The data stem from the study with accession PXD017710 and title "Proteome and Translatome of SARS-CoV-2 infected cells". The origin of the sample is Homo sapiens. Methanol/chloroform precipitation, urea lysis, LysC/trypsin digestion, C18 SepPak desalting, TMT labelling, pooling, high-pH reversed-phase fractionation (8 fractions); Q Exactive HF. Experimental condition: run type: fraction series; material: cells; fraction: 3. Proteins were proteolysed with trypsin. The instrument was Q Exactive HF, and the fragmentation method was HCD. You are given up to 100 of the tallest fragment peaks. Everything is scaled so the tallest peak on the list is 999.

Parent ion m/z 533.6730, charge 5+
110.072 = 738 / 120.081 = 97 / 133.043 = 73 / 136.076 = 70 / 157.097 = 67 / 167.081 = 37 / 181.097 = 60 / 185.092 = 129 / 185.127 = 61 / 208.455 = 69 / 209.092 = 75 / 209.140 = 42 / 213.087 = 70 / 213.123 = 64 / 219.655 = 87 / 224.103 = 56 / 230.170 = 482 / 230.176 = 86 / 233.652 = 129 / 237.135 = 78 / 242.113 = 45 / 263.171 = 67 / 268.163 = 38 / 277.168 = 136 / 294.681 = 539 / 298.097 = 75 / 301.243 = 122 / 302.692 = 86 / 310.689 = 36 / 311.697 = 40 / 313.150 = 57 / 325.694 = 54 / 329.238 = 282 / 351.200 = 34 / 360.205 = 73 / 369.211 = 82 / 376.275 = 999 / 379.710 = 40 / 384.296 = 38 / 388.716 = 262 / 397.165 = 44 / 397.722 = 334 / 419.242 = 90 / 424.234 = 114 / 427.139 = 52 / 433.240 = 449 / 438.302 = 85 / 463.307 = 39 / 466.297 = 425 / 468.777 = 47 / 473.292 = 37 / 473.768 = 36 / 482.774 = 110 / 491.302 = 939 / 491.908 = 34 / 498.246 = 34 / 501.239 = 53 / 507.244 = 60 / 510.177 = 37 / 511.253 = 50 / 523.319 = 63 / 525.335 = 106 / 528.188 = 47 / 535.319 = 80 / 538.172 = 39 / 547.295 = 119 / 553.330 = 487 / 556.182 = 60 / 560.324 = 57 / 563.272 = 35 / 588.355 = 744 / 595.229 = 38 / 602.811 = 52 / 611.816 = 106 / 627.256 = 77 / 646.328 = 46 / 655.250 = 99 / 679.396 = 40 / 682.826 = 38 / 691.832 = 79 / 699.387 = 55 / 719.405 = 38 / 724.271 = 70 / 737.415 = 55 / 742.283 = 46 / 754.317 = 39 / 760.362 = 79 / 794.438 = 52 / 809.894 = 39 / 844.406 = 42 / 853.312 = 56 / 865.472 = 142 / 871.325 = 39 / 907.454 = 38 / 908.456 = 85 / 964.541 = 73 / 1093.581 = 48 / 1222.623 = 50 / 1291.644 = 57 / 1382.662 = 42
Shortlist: {"[TMT6plex]-VHSPSGAVEEC[Carbamidomethyl]HVSELEPDK[TMT6plex]": "99%"}
PTMs: a TMT 6/10/11-plex tag on the N-terminus, carbamidomethylation on C11 and a TMT 6/10/11-plex tag on K20
Calculated monoisotopic mass: 2663.3267 Da
Precursor mass error: +0.7 ppm
Cleavages seen: 16 of 19
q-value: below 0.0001
Residues whose order the peaks leave open: S14-E17
Peak identities: y1+ 376.275 | y2+ 491.302 | y3+ 588.355 | y3++ 294.681 | b1+ 329.238 | b2+ 466.297 | b2++ 233.652 | b3+ 553.330 | b3++ 277.168 | b4++ 325.694 | b5+ 737.415 | b5++ 369.211 | b6+ 794.438 | b6++ 397.722 | b7+ 865.472 | b7++ 433.240 | b8+ 964.541 | b8++ 482.774 | b9+ 1093.581 | b9++ 547.295 | b10+ 1222.623 | b10++ 611.816 | b11+ 1382.662 | b11++ 691.832 | b12++ 760.362 | b12+++ 507.244 | b13++ 809.894 | y2-H2O+ 473.292 | y4-H2O+ 699.387 | b3-H2O+ 535.319 | b3-H2O++ 268.163 | b5-H2O+ 719.405 | b5-H2O++ 360.205 | b6-H2O++ 388.716 | b7-H2O++ 424.234 | b8-H2O++ 473.768 | b10-H2O++ 602.811 | b11-H2O++ 682.826 | b14-H2O++ 844.406 | a1+ 301.243 | a2+ 438.302 | a3+ 525.335 | SP-CO internal 157.097 | SP-H2O internal 167.081 | SP internal 185.092 | HV-CO internal 209.140 | PD internal 213.087 | PSG-H2O internal 224.103 | HV internal 237.135 | PSG internal 242.113 | C[Carbamidomethyl]H internal 298.097 | PSGA internal 313.150 | C[Carbamidomethyl]HV internal 397.165 | EC[Carbamidomethyl]H internal 427.139 | EEC[Carbamidomethyl]H internal 556.182 | immonium H 110.072 | immonium C(cam) 133.043 | intact tag 230.170